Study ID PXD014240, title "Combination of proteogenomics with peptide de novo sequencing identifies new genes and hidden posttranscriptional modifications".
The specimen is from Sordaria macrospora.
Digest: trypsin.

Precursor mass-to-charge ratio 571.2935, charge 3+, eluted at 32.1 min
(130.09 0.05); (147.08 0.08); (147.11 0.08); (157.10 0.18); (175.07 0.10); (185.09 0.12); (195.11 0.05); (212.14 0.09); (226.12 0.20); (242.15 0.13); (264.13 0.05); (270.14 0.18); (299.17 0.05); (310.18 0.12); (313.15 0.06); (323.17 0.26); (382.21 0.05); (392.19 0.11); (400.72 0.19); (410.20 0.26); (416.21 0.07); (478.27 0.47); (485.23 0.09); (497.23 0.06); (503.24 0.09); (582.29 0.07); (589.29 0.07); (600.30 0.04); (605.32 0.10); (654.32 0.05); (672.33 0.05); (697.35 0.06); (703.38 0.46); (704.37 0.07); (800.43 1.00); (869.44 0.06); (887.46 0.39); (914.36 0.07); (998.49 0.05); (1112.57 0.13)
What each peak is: y1 +K at 147.11 | y2 +Y at 310.18 | y4 +PA at 478.27 | y6 +PQ at 703.38 | y7 +P at 800.43 | y7(2+) at 400.72 | y8 +S at 887.46 | y10 +PQ at 1112.57 | y11(2+) +P at 605.32 | b2 +SS at 175.07 | b4 +LQ at 416.21 | b5 +S at 503.24 | b6 +P at 600.30 | b7 +P at 697.35 | y1-NH3 at 130.09 | y5-NH3 at 589.29 | y8-H2O at 869.44 | y9-NH3 at 998.49 | b3-H2O at 270.14 | b5-H2O at 485.23 | b6-H2O at 582.29 | a2 at 147.08 | internal-SP-CO at 157.10 | internal-SP at 185.09 | internal-PP at 195.11 | internal-PQ at 226.12 | internal-LQ at 242.15 | internal-QSP at 313.15 | internal-PPQ at 323.17 | internal-QSPP at 410.20 | internal-PPQPAY at 654.32
Leading candidate: SSLQSPPQSPPQPAYK - high, 99%
Modifications: none
Calculated monoisotopic mass: 1710.8577 Da
Backbone bonds with an ion: 11 of 15
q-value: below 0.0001
From protein: BTB domain-containing protein (SMACR_07310, A0A8S8ZHR1)
Position in protein: 897-912
Measured neutral mass: 1710.859 Da
Residues the ladder does not order: L3-Q4, P11-Q12, P13-A14